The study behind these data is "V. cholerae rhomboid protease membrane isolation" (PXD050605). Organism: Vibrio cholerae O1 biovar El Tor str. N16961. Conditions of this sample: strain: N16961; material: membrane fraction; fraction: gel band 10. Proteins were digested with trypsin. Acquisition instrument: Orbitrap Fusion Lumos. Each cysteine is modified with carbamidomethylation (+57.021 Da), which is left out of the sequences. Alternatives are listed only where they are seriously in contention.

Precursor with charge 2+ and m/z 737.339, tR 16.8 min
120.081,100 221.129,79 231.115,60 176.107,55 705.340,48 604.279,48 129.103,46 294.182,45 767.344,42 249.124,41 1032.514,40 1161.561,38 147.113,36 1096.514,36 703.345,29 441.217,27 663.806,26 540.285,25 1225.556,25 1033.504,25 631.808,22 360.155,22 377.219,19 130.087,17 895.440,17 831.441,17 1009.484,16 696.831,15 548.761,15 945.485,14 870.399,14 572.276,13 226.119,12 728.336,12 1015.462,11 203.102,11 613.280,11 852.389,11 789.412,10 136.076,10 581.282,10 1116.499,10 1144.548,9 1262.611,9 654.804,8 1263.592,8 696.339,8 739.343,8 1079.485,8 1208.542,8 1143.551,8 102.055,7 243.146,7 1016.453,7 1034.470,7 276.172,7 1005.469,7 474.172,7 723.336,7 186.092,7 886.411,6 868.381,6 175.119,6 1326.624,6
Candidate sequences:
1) FTESNKYYM[+15.9949]FK 0.99
Mods: oxidation on M9 | Backbone bonds with an ion: 10 of 10 | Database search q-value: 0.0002 | Protein match: Lipoprotein (VC_0942, Q9KTG0)
Matched peaks:
ion	m/z
imm. E	102.055
imm. F	120.081
y1-H2O	129.103
y1-NH3	130.087
imm. Y	136.076
y1	147.113
a2	221.129
b2-H2O	231.115
int. NK	243.146
b2	249.124
y2-H2O	276.172
y2	294.182
b3-H2O	360.155
y3-CH4SO	377.219
y3	441.217
int. YYM[+15.9949]	474.172
y4-CH4SO	540.285
y8^2+	548.761
y9-CH4SO^2+	581.282
y4	604.279
y9^2+	613.280
y10-CH4SO^2+	631.808
y10-H2O^2+	654.804
y10^2+	663.806
y5-CH4SO	703.345
parent-CH4SO^2+	705.340
parent-H2O^2+	728.336
y5	767.344
y6-CH4SO	831.441
b7-H2O	852.389
b7	870.399
y6	895.440
y7-CH4SO	945.485
y7	1009.484
b8-H2O	1015.462
y8-CH4SO	1032.514
y8-NH3	1079.485
y8	1096.514
b9-CH4SO	1116.499
y9-CH4SO	1161.561
y9	1225.556
y10-CH4SO	1262.611